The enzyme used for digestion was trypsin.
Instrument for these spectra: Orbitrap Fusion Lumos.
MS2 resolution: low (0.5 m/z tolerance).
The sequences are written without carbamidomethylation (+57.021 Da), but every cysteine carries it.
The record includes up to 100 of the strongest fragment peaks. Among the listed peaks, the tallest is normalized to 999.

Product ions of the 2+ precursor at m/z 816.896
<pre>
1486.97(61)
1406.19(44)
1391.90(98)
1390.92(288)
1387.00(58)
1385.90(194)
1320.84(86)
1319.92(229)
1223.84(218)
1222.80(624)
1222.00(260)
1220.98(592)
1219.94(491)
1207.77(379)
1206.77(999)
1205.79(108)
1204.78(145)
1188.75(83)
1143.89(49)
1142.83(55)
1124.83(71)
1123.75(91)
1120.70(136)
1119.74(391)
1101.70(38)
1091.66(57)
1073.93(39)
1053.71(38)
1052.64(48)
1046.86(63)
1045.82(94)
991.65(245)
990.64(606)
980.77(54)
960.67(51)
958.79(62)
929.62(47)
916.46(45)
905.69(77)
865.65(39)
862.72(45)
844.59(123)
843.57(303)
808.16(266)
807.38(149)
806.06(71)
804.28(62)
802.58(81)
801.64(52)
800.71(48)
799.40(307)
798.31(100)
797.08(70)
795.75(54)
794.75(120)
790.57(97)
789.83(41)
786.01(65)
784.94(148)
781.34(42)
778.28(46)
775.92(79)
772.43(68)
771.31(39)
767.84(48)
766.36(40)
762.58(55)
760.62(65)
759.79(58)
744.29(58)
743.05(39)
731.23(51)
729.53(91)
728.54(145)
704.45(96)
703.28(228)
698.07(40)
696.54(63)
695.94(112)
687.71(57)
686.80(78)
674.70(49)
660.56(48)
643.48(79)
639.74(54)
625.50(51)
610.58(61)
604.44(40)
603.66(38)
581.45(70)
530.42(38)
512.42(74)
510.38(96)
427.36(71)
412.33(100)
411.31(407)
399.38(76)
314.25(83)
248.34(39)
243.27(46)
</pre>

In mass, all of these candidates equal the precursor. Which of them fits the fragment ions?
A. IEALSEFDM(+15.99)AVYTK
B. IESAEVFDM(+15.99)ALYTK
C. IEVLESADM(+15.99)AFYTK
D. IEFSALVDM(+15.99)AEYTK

IEALSEFDM(+15.99)AVYTK, labeled A. Count the b and y ions that match: 26 for A, 11 for B, 10 for C and 9 for D.

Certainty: 99%
Peaks accounted for:
y10: 1206.77
b11: 1222.80
y8: 990.64
y3: 411.31
y9: 1119.74
y10 iso1: 1207.77
y7: 843.57
y12: 1390.92
p-H2O++: 808.16
y8 iso1: 991.65
y11: 1319.92
b11 iso1: 1223.84
b12: 1385.90
y6: 728.54
b11-H2O: 1204.78
y9 iso1: 1120.70
y7 iso1: 844.59
y12++: 695.94
b11-H2O iso1: 1205.79
y3 iso1: 412.33
y12 iso1: 1391.90
b7: 790.57
y4: 510.38
b10: 1123.75
y11 iso1: 1320.84
b3: 314.25
y10-H2O: 1188.75
b6: 643.48
b8: 905.69
a4: 399.38
b10 iso1: 1124.83
b4: 427.36
y5: 581.45
y13++: 760.62
b13: 1486.97
b12 iso1: 1387.00
a7: 762.58
b6-H2O: 625.50
y11++: 660.56
b9: 1052.64
b2: 243.27
y2: 248.34
b9 iso1: 1053.71
y9-H2O: 1101.70